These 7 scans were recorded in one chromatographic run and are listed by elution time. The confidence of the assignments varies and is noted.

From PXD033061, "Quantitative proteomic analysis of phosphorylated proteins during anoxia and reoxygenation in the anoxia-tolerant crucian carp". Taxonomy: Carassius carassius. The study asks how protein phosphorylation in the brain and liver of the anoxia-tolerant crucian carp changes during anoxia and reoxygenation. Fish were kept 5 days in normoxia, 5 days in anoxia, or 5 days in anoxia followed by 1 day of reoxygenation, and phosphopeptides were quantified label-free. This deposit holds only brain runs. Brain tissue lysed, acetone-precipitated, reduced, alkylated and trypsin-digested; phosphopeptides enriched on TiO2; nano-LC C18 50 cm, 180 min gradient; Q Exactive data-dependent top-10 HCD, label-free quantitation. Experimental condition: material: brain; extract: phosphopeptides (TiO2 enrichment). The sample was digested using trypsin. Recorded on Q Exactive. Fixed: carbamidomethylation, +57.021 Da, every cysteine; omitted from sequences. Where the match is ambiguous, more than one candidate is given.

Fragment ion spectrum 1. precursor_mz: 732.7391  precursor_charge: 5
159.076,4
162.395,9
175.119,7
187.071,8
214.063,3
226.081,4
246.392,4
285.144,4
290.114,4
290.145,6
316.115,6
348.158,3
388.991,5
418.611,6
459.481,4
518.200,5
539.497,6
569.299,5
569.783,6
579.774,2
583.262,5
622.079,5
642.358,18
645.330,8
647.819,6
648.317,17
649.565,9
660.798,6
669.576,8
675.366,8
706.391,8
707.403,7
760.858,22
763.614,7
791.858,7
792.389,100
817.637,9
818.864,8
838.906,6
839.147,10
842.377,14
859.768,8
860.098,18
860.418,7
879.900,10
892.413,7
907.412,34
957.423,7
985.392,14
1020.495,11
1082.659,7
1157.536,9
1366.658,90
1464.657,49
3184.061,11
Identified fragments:
175.119 y1
290.114 b3-H2O
290.145 y2
647.819 y10^2+
760.858 y12^2+
792.389 y6
892.413 y22^3+
907.412 y7
1020.495 y8
Candidate: GSYSSQHTHPGPELRPLQS[+79.9663]PEHHIDPIYEDR (moderate, 75%); else none of these (very low, 25%)

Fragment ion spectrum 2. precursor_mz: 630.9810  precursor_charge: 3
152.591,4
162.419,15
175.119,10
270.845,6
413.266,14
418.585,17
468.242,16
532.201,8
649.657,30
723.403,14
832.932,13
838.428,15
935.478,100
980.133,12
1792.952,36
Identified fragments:
175.119 y1
468.242 y7^2+
723.403 y5
832.932 y15-H3PO4^2+
838.428 y6
935.478 y7
Candidate: KGSFGLS[+79.9663]AKPDFLCKR (low, 45%); else KGS[+79.9663]FGLSAKPDFLCKR (low, 40%)

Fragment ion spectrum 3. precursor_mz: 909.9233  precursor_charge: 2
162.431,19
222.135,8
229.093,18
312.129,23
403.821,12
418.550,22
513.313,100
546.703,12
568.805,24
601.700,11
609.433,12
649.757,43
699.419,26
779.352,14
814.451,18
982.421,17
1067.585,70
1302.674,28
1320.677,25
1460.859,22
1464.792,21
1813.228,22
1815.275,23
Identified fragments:
229.093 b2
312.129 b3-H2O
513.313 y4
568.805 y11-H3PO4^2+
699.419 y6
814.451 y7
1067.585 y10
1320.677 y13-H3PO4
Candidate: NNTAPSS[+79.9663]PGVDSVPLQR (high, 85%); else NNTAPS[+79.9663]SPGVDSVPLQR (very low, 5%)

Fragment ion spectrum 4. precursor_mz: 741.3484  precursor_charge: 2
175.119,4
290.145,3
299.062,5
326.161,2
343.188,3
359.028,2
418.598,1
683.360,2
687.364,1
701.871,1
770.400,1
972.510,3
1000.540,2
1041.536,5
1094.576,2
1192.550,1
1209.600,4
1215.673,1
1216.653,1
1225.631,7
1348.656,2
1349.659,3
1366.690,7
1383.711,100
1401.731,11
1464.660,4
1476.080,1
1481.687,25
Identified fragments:
175.119 y1
290.145 y2
326.161 b2-NH3
343.188 b2
972.510 y8
1041.536 y9-H3PO4
1094.576 b9-H3PO4
1192.550 b9
1209.600 b10-H3PO4
1481.687 prec
Candidate: WRS[+79.9663]LQQLAEDR (high, 90%)

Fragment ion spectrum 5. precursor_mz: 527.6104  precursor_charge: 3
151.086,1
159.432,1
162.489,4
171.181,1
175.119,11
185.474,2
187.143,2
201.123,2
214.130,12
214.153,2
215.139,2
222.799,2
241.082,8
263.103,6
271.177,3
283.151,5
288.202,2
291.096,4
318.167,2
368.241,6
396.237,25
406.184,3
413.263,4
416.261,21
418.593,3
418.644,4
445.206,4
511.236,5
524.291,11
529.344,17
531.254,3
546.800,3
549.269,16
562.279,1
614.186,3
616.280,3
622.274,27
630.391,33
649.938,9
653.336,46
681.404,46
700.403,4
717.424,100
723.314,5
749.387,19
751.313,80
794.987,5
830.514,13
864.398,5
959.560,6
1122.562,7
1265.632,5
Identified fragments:
175.119 y1
187.143 int. TI-CO
201.123 int. LS
214.130 b2
215.139 int. TI
271.177 y2-NH3
283.151 b3-H3PO4
288.202 y2
396.237 b4-H3PO4
416.261 y3
524.291 b5-H3PO4
529.344 y4
622.274 b5
630.391 y5
653.336 b6-H3PO4
700.403 y6-NH3
717.424 y6
723.314 a6
751.313 b6
830.514 y7
864.398 b7
959.560 y8
Candidate: RGS[+79.9663]IQELSTIQIR (very high, 99%)

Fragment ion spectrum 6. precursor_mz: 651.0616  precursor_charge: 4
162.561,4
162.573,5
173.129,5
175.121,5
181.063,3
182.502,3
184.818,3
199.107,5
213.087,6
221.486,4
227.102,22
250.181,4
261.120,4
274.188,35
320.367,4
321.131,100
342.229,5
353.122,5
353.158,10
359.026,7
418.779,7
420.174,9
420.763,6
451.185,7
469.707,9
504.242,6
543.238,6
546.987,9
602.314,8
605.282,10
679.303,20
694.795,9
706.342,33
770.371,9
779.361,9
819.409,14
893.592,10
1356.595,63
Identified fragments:
175.121 y1
274.188 y2
420.174 b7^2+
469.707 b8^2+
504.242 y4
543.238 b9^2+
605.282 y5
706.342 y6
819.409 y7
1356.595 b12
Candidate: DTSNHFHVFVGDLSPEITTDDVR (high, 90%)

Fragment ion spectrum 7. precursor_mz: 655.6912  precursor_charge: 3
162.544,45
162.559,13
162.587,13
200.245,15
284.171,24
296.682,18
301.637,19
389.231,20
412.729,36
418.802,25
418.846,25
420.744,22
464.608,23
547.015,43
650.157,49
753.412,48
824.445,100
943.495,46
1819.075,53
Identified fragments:
284.171 y2
412.729 y8^2+
753.412 y7
824.445 y8
943.495 b9
Candidate: VPNIYAIGDVVAGPMLAHK (low, 60%); else none of these (low, 40%)